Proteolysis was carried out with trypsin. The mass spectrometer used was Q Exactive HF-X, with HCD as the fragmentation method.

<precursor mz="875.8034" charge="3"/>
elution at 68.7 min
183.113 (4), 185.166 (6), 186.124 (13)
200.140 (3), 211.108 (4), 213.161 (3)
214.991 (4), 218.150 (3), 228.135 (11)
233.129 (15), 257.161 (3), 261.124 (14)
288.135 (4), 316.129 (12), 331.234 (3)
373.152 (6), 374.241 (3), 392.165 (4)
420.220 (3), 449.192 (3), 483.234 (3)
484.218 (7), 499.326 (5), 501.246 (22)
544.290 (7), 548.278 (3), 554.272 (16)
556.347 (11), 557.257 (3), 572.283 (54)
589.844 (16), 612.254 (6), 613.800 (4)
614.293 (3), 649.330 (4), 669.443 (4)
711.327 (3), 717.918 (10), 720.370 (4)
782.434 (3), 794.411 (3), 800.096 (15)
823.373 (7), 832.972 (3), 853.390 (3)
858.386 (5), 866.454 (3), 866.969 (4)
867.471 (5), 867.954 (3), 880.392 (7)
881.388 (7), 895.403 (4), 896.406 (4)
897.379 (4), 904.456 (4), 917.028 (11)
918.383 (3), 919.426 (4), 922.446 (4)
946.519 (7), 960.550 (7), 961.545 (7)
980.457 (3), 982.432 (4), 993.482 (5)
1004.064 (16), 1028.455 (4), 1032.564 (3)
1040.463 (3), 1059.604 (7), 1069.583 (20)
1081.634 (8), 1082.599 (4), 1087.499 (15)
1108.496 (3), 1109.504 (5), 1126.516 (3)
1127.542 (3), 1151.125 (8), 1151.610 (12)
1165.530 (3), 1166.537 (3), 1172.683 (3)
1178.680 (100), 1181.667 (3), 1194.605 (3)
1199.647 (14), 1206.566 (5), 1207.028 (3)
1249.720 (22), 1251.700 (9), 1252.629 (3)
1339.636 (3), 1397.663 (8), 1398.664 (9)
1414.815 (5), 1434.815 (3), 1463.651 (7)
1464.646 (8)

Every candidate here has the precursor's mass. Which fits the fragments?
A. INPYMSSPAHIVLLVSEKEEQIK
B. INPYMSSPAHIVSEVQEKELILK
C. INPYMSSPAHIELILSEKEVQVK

Which one? C, INPYMSSPAHIELILSEKEVQVK. Per candidate, the matched b and y ions number 9 for A, 10 for B and 13 for C.

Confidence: 99%
Matched peaks: y3 = 374.24, y8 = 946.52, y9 = 1059.60, y10 = 1172.68, y12 = 1414.82, y14^2 = 832.97, y16^2 = 917.03, y17^2 = 960.55, y18^2 = 1004.06, y19^2 = 1069.58, y20^2 = 1151.13, y21^2 = 1199.65, y21^3 = 800.10, b2 = 228.14, b2-NH3 = 211.11, a2 = 200.14